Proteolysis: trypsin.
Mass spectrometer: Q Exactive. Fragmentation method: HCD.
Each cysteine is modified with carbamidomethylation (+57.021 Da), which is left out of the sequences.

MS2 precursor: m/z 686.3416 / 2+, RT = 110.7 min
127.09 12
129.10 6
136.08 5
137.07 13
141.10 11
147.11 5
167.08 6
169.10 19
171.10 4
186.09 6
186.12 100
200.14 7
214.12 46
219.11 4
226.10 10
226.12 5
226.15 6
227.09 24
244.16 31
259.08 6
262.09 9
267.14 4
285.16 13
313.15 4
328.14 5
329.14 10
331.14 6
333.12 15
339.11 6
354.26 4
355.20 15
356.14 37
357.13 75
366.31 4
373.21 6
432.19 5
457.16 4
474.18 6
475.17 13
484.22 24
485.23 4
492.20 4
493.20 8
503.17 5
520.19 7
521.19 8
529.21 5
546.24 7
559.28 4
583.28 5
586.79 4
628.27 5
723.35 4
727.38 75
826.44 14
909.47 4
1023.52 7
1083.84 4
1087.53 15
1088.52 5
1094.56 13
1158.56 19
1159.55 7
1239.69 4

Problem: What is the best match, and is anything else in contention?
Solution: NVANM(ox)VPAWEPK
Confidence in the match: 99%

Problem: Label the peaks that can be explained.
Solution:
186.12,a2
727.38,y6
214.12,b2
244.16,y2
484.22,internal PAWE
1158.56,y10
169.10,internal PA
333.12,internal ANM(ox)
1087.53,y9
355.20,y3-18
826.44,y7
285.16,b3
1094.56,y10-64
141.10,internal PA-28
262.09,internal NM(ox)
1023.52,y9-64
129.10,y1-18
226.15,y2-18
186.09,internal AN
373.21,y3
628.27,b6-17
147.11,y1
432.19,internal VANM(ox)
529.21,b5-17
267.14,b3-18
909.47,y8-64
559.28,y4